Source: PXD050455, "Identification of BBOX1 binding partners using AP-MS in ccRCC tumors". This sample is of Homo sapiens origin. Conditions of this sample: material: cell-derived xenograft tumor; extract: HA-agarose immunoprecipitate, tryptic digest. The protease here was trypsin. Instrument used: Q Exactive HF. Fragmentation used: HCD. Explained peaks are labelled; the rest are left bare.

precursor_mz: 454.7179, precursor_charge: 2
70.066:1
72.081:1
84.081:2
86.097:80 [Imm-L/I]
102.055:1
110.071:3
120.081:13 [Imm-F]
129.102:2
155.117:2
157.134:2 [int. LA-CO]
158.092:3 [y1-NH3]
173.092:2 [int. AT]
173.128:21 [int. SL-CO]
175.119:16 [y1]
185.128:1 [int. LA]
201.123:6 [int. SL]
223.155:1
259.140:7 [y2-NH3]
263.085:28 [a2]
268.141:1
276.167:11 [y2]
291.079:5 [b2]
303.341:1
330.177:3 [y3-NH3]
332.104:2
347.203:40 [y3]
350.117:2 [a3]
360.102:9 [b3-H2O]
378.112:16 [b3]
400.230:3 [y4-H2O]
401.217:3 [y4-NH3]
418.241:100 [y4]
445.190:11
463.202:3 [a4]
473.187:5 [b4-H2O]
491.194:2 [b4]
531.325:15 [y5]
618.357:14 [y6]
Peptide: C[Pyro-carbamidomethyl]FSLAATR
Confidence: 0.75
Other contenders: none found
Neutral mass: 907.421 Da